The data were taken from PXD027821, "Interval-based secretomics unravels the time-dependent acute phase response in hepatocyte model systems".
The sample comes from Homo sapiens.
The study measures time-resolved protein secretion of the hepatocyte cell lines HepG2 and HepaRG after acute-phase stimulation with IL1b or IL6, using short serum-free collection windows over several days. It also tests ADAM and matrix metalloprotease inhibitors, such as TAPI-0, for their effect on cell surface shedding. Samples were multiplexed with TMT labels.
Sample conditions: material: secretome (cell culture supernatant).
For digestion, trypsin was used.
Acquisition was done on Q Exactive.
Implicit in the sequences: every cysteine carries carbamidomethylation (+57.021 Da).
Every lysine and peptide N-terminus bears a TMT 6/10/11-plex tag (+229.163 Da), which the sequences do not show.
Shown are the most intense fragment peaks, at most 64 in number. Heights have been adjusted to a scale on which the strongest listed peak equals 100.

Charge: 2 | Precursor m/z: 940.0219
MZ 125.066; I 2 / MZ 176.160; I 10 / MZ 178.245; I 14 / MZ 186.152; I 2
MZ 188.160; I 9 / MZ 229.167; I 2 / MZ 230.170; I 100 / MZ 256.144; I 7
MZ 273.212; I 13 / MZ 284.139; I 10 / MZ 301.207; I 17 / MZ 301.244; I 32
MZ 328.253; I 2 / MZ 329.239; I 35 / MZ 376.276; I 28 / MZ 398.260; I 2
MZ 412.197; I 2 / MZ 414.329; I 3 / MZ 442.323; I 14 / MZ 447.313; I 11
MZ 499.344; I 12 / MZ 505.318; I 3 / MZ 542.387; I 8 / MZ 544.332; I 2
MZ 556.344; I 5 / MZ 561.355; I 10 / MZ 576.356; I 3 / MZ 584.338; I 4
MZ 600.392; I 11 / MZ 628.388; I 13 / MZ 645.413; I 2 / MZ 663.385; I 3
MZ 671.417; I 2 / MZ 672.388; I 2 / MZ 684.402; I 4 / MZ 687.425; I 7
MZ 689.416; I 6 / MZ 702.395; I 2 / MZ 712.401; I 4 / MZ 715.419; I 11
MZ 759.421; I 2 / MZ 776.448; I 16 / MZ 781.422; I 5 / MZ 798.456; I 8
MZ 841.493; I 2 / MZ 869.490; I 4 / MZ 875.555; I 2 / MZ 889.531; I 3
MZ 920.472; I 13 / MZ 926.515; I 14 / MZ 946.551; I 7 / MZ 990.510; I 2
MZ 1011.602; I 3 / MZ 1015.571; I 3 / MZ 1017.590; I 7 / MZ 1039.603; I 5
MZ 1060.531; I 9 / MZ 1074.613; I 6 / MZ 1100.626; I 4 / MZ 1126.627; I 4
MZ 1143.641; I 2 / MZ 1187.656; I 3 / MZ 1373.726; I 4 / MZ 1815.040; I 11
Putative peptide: VLGESM(+15.99)AGISQNAK (confident, 99%)
Chemical formula: C74[13C]8H141N19[15N]2O26S
Precursor error: +0.3 ppm
Intensity explained: 67%
Backbone bonds with an ion: 13 of 13
Measured neutral mass: 1878.029 Da
Order not shown by the fragments: none
Ions assigned: whole tag (230.170), a1 (301.244), b1 (329.239), y1 (376.276), a2 (414.329), b2 (442.323), y2 (447.313), b3 (499.344), y3-NH3 (544.332), y3 (561.355), a4 (600.392), b4 (628.388), y4-NH3 (672.388), a5 (687.425), y4 (689.416), b5 (715.419), y5-NH3 (759.421), y5 (776.448), b6-CH4SO (798.456), b7-CH4SO (869.490), y6 (889.531), b8-CH4SO (926.515), y7 (946.551), b8 (990.510), y8 (1017.590), b9-CH4SO (1039.603), y9-CH4SO (1100.626), b10-CH4SO (1126.627), y10-CH4SO (1187.656), y12-CH4SO (1373.726)